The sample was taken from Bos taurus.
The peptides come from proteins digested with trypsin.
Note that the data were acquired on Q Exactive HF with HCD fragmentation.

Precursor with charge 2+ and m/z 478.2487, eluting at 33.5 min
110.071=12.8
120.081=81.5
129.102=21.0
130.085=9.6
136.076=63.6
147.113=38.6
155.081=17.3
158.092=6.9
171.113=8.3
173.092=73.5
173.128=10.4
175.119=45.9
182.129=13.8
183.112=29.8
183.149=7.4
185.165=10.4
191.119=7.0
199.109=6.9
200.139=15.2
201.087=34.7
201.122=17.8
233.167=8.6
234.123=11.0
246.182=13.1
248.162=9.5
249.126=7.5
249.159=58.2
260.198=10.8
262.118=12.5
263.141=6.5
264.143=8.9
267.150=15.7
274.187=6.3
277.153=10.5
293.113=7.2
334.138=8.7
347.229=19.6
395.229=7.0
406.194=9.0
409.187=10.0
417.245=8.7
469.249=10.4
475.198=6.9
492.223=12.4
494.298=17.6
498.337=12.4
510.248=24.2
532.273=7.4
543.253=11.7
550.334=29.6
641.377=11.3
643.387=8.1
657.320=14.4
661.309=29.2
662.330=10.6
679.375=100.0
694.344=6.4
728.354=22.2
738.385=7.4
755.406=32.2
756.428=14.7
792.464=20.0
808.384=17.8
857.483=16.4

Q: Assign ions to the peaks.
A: 120.081 = imm. F | 173.092 = a2 | 147.113 = y1 | 201.087 = b2 | 755.406 = y6 | 129.102 = y1-H2O | 347.229 = y3 | 494.298 = y4 | 246.182 = y2 | 409.187 = int(NFF) | 130.085 = y1-NH3 | 738.385 = y6-NH3

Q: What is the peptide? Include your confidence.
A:
  AENFFTVK (very strong)

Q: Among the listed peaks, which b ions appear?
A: b2.